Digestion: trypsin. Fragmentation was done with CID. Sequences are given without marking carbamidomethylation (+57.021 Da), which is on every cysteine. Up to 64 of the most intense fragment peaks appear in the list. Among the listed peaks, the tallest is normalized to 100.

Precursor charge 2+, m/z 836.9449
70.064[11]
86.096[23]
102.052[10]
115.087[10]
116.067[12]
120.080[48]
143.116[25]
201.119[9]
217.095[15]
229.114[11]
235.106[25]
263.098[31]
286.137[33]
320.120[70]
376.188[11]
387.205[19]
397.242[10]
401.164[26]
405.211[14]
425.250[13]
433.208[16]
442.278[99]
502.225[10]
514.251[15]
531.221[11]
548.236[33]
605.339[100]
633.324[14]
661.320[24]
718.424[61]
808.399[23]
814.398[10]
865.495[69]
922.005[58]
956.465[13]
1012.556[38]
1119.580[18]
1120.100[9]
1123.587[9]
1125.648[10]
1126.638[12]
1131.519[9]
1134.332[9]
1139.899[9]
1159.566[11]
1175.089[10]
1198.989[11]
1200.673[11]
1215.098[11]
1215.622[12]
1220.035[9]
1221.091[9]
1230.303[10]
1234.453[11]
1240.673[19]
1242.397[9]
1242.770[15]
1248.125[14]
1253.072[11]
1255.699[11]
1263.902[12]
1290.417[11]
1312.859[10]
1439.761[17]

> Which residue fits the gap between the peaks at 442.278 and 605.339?
Observed 163.061, residue mass 163.063, matched to tyrosine (Y).

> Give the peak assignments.
y4 442.278; y5 +Y 605.339; y6 +L 718.424; y7 +F 865.495; y8 +F 1012.556; y9 +L 1125.648; y10 +D 1240.673; b3 +FDG 320.120; b4 +L 433.208; b5 +D 548.236; b6 +L 661.320; y4-NH3 425.250; a2 235.106; a4 405.211; a6 633.324; internal DLF 376.188; internal DGLD 401.164; imm(P) 70.064; imm(L/I) 86.096; imm(F) 120.080

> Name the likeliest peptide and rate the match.
FDGLDLFFLYPGLR
Posterior probability: 99%
Lower-ranked matches: -

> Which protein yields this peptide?
Oviduct-specific glycoprotein (OVGP1, Q28990), residues 133 to 146; the same sequence is also encoded elsewhere (other genes: 4).